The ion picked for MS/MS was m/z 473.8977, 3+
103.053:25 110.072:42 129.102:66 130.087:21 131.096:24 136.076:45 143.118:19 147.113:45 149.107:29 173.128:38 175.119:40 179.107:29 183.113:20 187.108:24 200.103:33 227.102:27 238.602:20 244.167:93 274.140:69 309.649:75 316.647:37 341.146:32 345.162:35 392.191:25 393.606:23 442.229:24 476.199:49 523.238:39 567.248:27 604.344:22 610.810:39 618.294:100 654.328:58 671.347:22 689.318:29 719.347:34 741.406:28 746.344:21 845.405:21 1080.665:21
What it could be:
#1 SHHNVGGLPENMK | firm
Modified residues: none
Calculated mass: 1418.6725 Da
Share of listed intensity explained: 41%
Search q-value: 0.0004
Protein: GMP synthase [glutamine-hydrolyzing] (LOC112286019, A9RGM9)
Residues: 373-385
Organism: Physcomitrium patens
Order not fixed by the main ion series: S1-N4, P9-E10, N11-M12
Peak labels:
103.053 25 none
110.072 42 imm(H)
129.102 66 y1-H2O
130.087 21 y1-NH3
131.096 24 none
136.076 45 none
143.118 19 none
147.113 45 y1
149.107 29 none
173.128 38 none
175.119 40 none
179.107 29 none
183.113 20 none
187.108 24 none
200.103 33 none
227.102 27 none
238.602 20 b4 2+
244.167 93 none
274.140 69 none
309.649 75 y5 2+
316.647 37 b6 2+
341.146 32 int PEN
345.162 35 b7 2+
392.191 25 y3
393.606 23 none
442.229 24 none
476.199 49 b4
523.238 39 none
567.248 27 none
604.344 22 none
610.810 39 none
618.294 100 y5
654.328 58 none
671.347 22 none
689.318 29 b7
719.347 34 none
741.406 28 none
746.344 21 none
845.405 21 y8
1080.665 21 none

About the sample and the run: Sample source (organism): Physcomitrium patens. The sample: material: protonema; treatment: high light; time: 1 h; mixed genotypes: wild type background (plastid roGFP2 sensor line) and gr1 knockout. Digest: trypsin. Spectra from Q Exactive, fragmentation method HCD.